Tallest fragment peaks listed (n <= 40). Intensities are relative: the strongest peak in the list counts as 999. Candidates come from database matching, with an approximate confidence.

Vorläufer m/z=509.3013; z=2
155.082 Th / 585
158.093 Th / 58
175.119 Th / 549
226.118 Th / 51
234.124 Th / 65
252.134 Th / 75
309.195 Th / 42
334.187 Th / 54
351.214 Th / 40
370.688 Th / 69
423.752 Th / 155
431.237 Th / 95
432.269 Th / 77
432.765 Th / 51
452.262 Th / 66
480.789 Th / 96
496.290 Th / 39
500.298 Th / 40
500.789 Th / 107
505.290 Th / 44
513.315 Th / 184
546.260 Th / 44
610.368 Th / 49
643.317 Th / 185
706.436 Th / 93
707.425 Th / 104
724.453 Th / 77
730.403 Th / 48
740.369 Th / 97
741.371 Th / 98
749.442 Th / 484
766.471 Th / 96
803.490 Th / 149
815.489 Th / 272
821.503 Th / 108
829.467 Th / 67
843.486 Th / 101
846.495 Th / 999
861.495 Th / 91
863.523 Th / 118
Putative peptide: GPPPRPQLR - 85%
Modified residues: none
Theoretical neutral mass: 1016.5879 Da
Precursor mass error: +0.1 ppm
Bonds covered: 6 of 8
Neutral mass: 1016.588 Da
Stretches of unproven order: P4-R5, P6-Q7
Ion assignments:
155.082 Th / 585 (b2)
158.093 Th / 58 (y1-NH3)
175.119 Th / 549 (y1)
226.118 Th / 51 (internal-PQ)
234.124 Th / 65 (b3-H2O)
252.134 Th / 75 (b3)
309.195 Th / 42 (?)
334.187 Th / 54 (?)
351.214 Th / 40 (internal-PPR)
370.688 Th / 69 (?)
423.752 Th / 155 (y7-NH3(2+))
431.237 Th / 95 (?)
432.269 Th / 77 (y7(2+))
432.765 Th / 51 (?)
452.262 Th / 66 (?)
480.789 Th / 96 (y8(2+))
496.290 Th / 39 (y4-NH3)
500.298 Th / 40 (precursor-H2O(2+))
500.789 Th / 107 (precursor-NH3(2+))
505.290 Th / 44 (b5)
513.315 Th / 184 (y4)
546.260 Th / 44 (?)
610.368 Th / 49 (?)
643.317 Th / 185 (?)
706.436 Th / 93 (?)
707.425 Th / 104 (?)
724.453 Th / 77 (?)
730.403 Th / 48 (b7)
740.369 Th / 97 (?)
741.371 Th / 98 (?)
749.442 Th / 484 (y6-NH3)
766.471 Th / 96 (y6)
803.490 Th / 149 (?)
815.489 Th / 272 (a8)
821.503 Th / 108 (?)
829.467 Th / 67 (?)
843.486 Th / 101 (b8)
846.495 Th / 999 (y7-NH3)
861.495 Th / 91 (?)
863.523 Th / 118 (y7)

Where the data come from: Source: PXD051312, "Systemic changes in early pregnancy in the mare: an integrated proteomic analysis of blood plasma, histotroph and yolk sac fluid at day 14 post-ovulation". This sample is of Equus caballus origin. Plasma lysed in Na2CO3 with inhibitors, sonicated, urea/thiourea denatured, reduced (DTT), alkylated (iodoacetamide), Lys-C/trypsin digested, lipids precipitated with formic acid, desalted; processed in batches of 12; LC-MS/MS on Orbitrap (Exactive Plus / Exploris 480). Cleaved with trypsin. Acquired with HCD fragmentation.